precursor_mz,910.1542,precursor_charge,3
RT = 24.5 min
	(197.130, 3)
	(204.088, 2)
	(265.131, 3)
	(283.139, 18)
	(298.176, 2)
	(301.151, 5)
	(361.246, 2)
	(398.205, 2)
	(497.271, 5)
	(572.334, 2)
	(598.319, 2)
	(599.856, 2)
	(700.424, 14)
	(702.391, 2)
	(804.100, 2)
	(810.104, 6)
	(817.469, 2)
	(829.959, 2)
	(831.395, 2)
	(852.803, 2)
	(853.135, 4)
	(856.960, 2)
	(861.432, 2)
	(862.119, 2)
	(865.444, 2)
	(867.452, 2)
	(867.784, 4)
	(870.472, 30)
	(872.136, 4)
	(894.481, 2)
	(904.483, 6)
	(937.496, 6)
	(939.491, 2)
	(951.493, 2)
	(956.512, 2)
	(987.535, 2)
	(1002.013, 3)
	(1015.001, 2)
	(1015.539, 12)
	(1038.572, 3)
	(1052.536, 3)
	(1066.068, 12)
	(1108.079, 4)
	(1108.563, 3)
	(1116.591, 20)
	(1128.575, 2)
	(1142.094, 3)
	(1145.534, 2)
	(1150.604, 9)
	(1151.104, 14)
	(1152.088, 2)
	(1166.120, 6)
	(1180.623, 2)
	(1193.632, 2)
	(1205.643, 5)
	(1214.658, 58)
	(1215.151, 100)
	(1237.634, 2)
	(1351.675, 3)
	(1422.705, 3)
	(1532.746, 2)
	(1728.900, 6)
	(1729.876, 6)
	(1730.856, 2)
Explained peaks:
700.424 → y5
937.496 → y15²⁺
1015.539 → y17²⁺
1066.068 → y18²⁺
1116.591 → y19²⁺
1166.120 → y20²⁺
1214.658 → y21²⁺
810.104 → y21³⁺
852.803 → y22³⁺
301.151 → b3
398.205 → b4
497.271 → b5
598.319 → b6
1015.001 → b19²⁺
1180.623 → y9-NH3
1108.079 → y19-NH3²⁺
1205.643 → y21-H2O²⁺
283.139 → b3-H2O
904.483 → prec-NH3³⁺
197.130 → PV internal
298.176 → PVT internal
853.135 → y22³⁺ 13C
1215.151 → y21²⁺ 13C
Peptide: N[Deamidated]GKPVTTGVSETVFLPREDHLFRK, probability 0.90
PTMs: deamidation on N1; Error: +2.3 ppm; Share of listed intensity explained: 67%; Protein match: HLA class II histocompatibility antigen, DR alpha chain (HLA-DRA, P01903); Protein positions: 149-172; Organism: Homo sapiens; Precursor neutral mass: 2727.441 Da

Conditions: Species: Homo sapiens. Sample conditions: material: extracellular vesicles from monocyte-derived macrophages. Enzyme used for proteolysis: trypsin. The fragments were produced by HCD.